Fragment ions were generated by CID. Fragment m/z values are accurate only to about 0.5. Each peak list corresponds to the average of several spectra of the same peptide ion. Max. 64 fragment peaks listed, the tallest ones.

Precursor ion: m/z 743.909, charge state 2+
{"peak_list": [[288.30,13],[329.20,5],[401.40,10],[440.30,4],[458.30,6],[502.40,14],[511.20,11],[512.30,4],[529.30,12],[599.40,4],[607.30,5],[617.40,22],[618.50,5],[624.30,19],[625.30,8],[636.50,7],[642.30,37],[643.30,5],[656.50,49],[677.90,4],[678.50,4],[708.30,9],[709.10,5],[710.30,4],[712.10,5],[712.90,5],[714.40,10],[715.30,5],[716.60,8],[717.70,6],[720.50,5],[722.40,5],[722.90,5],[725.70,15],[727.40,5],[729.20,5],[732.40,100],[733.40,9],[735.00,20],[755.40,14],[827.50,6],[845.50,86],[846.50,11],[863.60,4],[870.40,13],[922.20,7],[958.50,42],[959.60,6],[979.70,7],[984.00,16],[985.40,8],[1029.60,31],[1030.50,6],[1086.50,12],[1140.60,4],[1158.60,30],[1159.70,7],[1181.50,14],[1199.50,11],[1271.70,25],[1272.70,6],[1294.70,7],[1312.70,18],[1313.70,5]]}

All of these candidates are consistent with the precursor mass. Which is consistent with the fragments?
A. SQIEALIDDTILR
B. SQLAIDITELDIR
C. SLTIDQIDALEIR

The answer is A.

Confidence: 0.99
Fragment ions:
288.30	y2
329.20	b3
401.40	y3
440.30	b4-H2O
458.30	b4
502.40	y4
511.20	b5-H2O
529.30	b5
599.40	y5-H2O
617.40	y5
618.50	y5 13C
624.30	b6-H2O
636.50	y11^2
642.30	b6
643.30	b6 13C
714.40	y6-H2O
727.40	a7
732.40	y6
733.40	y6 13C
735.00	precursor-H2O^2
755.40	b7
827.50	y7-H2O
845.50	y7
846.50	y7 13C
870.40	b8
958.50	y8
959.60	y8 13C
985.40	b9
1029.60	y9
1030.50	y9 13C
1086.50	b10
1140.60	y10-H2O
1158.60	y10
1159.70	y10 13C
1199.50	b11
1271.70	y11
1272.70	y11 13C
1294.70	b12-H2O
1312.70	b12
1313.70	b12 13C